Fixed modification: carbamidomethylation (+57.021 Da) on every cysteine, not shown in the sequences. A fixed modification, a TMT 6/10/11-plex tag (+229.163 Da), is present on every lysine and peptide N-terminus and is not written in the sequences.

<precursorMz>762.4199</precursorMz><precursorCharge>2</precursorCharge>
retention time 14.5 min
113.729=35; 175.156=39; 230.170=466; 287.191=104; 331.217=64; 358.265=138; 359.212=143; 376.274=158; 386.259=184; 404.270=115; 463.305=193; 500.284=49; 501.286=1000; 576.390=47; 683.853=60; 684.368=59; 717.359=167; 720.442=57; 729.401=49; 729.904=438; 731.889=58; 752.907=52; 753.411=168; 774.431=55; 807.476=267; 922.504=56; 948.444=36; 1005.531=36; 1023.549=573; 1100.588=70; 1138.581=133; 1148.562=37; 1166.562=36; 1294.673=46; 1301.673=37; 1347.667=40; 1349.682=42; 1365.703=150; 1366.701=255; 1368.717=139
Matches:
1. GVN(+0.98)TDSGSISK | confident
Chemical formula: C58[13C]8H112N14[15N]2O24 | Theoretical neutral mass: 1522.8244 Da | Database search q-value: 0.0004 | Order taken from the database: G7-S8
Fragment annotation: 376.274 is y1 | 463.305 is y2 | 576.390 is y3 | 720.442 is y5 | 807.476 is y6 | 922.504 is y7 | 1023.549 is y8 | 1138.581 is y9 | 287.191 is b1 | 386.259 is b2 | 501.286 is b3 | 717.359 is b5 | 948.444 is b8 | 1148.562 is b10 | 1005.531 is y8-H2O | 358.265 is a2 | 753.411 is precursor-H2O^2 | 230.170 is intact tag

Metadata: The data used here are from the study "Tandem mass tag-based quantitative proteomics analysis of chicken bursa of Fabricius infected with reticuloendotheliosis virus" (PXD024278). Sample from Gallus gallus. Experimental condition: strain: specific-pathogen-free chicken; material: bursa of Fabricius; fraction: 5. The protease used was trypsin. The mass spectrometer used was Q Exactive Plus, with HCD as the fragmentation method.